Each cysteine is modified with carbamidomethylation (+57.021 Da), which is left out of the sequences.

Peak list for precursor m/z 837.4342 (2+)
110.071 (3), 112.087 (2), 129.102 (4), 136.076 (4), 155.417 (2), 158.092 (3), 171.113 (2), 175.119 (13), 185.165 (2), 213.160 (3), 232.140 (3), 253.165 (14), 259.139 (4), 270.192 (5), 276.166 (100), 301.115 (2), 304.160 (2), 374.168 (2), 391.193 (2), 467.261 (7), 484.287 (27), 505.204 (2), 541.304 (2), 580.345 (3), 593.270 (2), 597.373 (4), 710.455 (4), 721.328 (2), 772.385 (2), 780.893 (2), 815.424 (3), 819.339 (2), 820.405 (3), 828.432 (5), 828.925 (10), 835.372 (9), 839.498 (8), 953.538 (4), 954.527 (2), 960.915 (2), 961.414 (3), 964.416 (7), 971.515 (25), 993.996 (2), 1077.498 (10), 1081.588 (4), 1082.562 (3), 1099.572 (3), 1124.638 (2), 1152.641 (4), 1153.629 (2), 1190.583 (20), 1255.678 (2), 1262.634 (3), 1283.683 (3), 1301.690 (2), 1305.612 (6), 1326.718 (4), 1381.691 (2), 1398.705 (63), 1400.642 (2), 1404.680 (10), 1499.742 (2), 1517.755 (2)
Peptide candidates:
1. IRVDILENQAMDTR | secure
Chemical formula: C69H120N22O24S
Mass error: -1.7 ppm
Bonds covered: 13 of 13
Protein match: Glutathione S-transferase Mu 2 (Gstm2, P15626)
Location: 95-108
Species: Mus musculus
Order taken from the database: none
Ion assignments: 276.166 -> y2; 1398.705 -> b12; 484.287 -> b4; 1190.583 -> y10; 253.165 -> b2-17; 175.119 -> y1; 1077.498 -> y9; 828.925 -> parent-17^2+; 1404.680 -> y12; 835.372 -> y7; 839.498 -> b7; 964.416 -> y8; 467.261 -> b4-17; 1305.612 -> y11; 828.432 -> parent-18^2+; 270.192 -> b2; 1152.641 -> b10; 259.139 -> y2-17; 710.455 -> b6; 953.538 -> b8; 597.373 -> b5; 1283.683 -> b11; 158.092 -> y1-17; 580.345 -> b5-17; 374.168 -> y3-17; 112.087 -> immonium R-17; 1255.678 -> a11; 772.385 -> y13-17^2+; 593.270 -> y5; 541.304 -> b9^2+; 391.193 -> y3; 721.328 -> y6; 1499.742 -> b13; 1124.638 -> a10; 505.204 -> y4-17; 780.893 -> y13^2+

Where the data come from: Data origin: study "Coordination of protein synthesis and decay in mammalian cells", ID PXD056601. Material from Mus musculus was analysed. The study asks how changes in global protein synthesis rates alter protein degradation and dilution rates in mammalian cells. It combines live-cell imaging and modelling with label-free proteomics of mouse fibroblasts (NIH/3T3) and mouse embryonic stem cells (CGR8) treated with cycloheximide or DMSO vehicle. The enzyme used for digestion was trypsin. Run on Orbitrap Exploris 480, fragmented with HCD.